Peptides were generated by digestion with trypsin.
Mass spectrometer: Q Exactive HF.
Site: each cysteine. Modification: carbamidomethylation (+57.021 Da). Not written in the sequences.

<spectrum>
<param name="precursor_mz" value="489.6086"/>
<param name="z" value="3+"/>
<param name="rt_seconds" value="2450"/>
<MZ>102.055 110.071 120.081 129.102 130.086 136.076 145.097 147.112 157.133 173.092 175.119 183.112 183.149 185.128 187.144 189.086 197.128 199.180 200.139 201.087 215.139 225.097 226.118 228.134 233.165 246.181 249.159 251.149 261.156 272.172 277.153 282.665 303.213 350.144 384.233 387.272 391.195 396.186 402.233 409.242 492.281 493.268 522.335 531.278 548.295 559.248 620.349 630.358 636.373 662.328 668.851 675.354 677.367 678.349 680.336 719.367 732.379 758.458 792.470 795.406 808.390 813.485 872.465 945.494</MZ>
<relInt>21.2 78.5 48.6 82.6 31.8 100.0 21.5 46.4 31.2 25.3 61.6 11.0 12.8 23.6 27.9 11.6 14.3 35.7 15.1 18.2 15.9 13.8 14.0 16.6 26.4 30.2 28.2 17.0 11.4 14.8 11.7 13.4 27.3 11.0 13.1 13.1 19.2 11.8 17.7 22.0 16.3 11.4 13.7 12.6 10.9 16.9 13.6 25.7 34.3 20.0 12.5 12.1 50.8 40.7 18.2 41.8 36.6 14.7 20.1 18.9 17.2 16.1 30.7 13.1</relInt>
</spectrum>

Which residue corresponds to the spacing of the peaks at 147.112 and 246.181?
A difference of 99.069 is observed; it matches valine (V), residue mass 99.068.

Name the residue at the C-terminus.
K, lysine.

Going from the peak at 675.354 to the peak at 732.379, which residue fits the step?
The step is 57.025; glycine (G) has residue mass 57.021 and matches it.

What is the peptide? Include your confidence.
* LNRYQGVNLYVK 0.99

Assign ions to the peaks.
129.102: y1-H2O
130.086: y1-NH3
136.076: imm(Y)
147.112: y1
200.139: a2
228.134: b2
246.181: y2
384.233: b3
391.195: internal NLY
409.242: y3
522.335: y4
620.349: y10^2+
636.373: y5
668.851: y11-NH3^2+
675.354: b5
677.367: y11^2+
732.379: b6
792.470: y7
945.494: b8